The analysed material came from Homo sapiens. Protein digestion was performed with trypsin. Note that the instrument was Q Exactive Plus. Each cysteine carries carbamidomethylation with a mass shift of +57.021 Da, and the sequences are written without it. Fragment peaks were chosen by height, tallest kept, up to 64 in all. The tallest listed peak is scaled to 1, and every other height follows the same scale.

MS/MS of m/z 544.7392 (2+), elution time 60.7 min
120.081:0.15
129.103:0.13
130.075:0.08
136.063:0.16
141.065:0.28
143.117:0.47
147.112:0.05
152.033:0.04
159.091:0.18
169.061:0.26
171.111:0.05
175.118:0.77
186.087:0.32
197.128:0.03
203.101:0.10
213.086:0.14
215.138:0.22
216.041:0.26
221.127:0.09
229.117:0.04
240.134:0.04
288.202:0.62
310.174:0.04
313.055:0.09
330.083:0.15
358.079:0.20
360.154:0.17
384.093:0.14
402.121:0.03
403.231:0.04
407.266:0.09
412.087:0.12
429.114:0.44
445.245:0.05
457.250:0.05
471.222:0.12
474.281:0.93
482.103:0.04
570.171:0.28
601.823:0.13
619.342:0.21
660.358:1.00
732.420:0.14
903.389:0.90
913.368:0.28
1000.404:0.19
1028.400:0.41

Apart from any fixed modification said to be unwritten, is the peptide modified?
Yes, report phosphorylation on Y3.

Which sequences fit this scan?
ANY[+79.9663]WWLR, 0.99

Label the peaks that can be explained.
y1 = 175.118, y2 = 288.202, y3 = 474.281, y4 = 660.358, y5 = 903.389, b2 = 186.087, b3 = 429.114, y3-NH3 = 457.250, y6-NH3 = 1000.404, b2-NH3 = 169.061, b3-NH3 = 412.087, internal NY[+79.9663]-CO = 330.083, internal NY[+79.9663] = 358.079, imm(W) = 159.091, imm(Y(ph)) = 216.041

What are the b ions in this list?
b2 and b3.

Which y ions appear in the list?
y1, y2, y3, y4 and y5.

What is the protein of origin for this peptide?
Bifunctional purine biosynthesis protein ATIC (ATIC, P31939), residues 462 to 468.